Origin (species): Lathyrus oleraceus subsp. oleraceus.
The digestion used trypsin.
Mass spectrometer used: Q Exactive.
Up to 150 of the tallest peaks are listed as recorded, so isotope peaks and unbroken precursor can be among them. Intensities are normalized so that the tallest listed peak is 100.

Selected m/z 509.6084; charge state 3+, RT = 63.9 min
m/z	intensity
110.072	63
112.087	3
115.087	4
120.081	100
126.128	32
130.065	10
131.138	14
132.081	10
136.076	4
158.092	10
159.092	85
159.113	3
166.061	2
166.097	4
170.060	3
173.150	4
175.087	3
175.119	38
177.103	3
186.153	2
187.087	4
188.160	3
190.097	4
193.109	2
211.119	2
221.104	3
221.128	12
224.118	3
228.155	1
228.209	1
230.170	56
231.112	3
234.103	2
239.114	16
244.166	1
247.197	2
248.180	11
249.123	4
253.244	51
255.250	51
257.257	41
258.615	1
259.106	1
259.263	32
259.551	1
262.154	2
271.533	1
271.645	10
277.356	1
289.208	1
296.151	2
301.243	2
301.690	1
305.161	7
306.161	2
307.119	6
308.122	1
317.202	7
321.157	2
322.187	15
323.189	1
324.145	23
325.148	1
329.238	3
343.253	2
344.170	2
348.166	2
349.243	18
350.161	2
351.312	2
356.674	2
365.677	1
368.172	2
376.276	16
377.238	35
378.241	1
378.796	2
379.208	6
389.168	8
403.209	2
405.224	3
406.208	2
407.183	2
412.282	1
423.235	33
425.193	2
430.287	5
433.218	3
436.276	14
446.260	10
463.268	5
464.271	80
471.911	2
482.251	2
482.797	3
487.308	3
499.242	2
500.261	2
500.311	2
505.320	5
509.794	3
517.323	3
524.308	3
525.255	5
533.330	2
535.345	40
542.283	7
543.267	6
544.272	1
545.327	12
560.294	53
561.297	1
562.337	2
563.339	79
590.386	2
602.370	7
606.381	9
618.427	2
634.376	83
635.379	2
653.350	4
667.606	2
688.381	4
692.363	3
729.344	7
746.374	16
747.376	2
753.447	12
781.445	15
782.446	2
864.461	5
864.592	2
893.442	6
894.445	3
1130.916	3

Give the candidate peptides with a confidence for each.
(+229.16)-FSVAFWHTFR
Certainty: confident

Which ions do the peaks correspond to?
110.072 = immonium H, 112.087 = immonium R-17, 120.081 = immonium F, 126.128 = tag reporter, 131.138 = tag reporter, 158.092 = y1-17, 159.092 = immonium W, 175.119 = y1, 211.119 = int. HT-28, 221.104 = int. HT-18, 221.128 = int. TF-28, 230.170 = whole tag, 231.112 = int. TF-18, 239.114 = int. HT, 249.123 = int. TF, 271.645 = y4-18^2, 296.151 = int. WH-28, 305.161 = y2-17, 306.161 = y2-17 isotope, 322.187 = y2, 323.189 = y2 isotope, 324.145 = int. WH, 325.148 = int. WH isotope, 349.243 = a1, 377.238 = b1, 378.241 = b1 isotope, 405.224 = y3-18, 406.208 = y3-17, 407.183 = int. WHT-18, 423.235 = y3, 425.193 = int. WHT, 436.276 = a2, 446.260 = b2-18, 464.271 = b2, 535.345 = a3, 542.283 = y4-18, 543.267 = y4-17, 544.272 = y4-17 isotope, 545.327 = b3-18, 560.294 = y4, 561.297 = y4 isotope, 563.339 = b3, 606.381 = a4, 634.376 = b4, 635.379 = b4 isotope, 729.344 = y5-17, 746.374 = y5, 747.376 = y5 isotope, 753.447 = a5, 781.445 = b5, 782.446 = b5 isotope, 893.442 = y6, 894.445 = y6 isotope

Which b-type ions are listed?
b1, b2, b3, b4 and b5.